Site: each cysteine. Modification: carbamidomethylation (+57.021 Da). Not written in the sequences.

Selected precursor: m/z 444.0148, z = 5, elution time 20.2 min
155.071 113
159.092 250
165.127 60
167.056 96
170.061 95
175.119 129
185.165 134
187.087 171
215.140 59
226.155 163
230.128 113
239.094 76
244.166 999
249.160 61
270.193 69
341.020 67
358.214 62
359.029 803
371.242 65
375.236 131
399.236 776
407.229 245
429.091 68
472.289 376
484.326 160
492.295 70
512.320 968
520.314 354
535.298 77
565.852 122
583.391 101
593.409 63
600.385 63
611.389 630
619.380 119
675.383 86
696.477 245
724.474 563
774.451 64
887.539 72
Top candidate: AWYDEHAHHPGWEKPSLR - highly likely, 90%
Molecular formula: C102H138N30O27
Precursor error: +1.3 ppm
Backbone bonds with an ion: 5 of 17
Source protein: Nitrogen regulatory protein P-II (NITMOv2_3722, A0A0K2GGY9)
Location: 74-91
Taxon: Nitrospira moscoviensis
Measured neutral mass: 2215.038 Da
Stretches of unproven order: A1-H9, P10-E13, S16-L17
Assignments: y1 175.119 | y3 375.236 | y4 472.289 | y5 600.385 | y9++ 535.298 | y2-H2O 270.193 | y3-NH3 358.214 | a2 230.128 | imm W 159.092

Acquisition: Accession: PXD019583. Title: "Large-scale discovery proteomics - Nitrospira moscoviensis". The sample was obtained from Nitrospira moscoviensis. Sample details: strain: M-1; genome: NZ_CP011801.1; material: cells; medium: NOB mineral salts medium with nitrite; setting: membrane bioreactor, steady state; extract: membrane protein fraction (DDM solubilised). The sample was digested using trypsin. Instrument: Q Exactive.